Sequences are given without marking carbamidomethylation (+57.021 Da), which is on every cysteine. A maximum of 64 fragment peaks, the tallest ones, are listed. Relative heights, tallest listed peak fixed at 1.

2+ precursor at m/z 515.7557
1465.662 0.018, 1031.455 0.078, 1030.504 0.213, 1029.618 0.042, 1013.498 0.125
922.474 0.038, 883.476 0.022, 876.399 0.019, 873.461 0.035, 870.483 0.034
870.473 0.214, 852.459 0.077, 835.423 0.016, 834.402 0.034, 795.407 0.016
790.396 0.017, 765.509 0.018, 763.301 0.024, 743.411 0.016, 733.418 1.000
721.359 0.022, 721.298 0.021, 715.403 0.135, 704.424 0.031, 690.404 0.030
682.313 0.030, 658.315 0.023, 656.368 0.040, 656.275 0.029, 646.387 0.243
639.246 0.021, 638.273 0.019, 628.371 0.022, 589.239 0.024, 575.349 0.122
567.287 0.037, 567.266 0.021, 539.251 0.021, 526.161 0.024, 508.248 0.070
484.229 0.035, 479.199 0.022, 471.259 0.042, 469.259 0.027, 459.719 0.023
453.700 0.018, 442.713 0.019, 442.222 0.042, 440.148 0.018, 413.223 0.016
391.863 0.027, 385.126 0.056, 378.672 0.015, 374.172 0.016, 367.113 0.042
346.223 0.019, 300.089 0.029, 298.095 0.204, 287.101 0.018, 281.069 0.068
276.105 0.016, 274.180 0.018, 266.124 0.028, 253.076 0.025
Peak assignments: 575.349 [y5+], 646.387 [y6+], 733.418 [y7+], 870.483 [y8+], 298.095 [b2+], 385.126 [b3+], 656.275 [b6+], 628.371 [y6-H2O+], 715.403 [y7-H2O+], 852.459 [y8-H2O+], 367.113 [b3-H2O+], 638.273 [b6-H2O+], 1030.504 [prec+]
Call: CHSASLTVR
How sure: almost certain, 99%
Next best: none found
PTMs: only the fixed ones
Molecular formula: C41H71N15O14S
Monoisotopic mass: 1029.5026 Da
Intensity explained: 57%
Bond coverage: 5 of 8
Protein's organism: Mus musculus
Neutral mass: 1029.497 Da

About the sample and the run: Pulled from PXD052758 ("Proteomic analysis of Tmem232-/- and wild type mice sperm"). Sample species: Mus musculus. Recorded for this sample: material: sperm from caudal epididymis; time: 8 weeks old; multiplexed genotypes: Tmem232 knockout and wild type. The peptides result from digestion with trypsin. Mass spectrometer used: timsTOF Pro. The software merged each recognised isotope cluster into one peak at charge 1.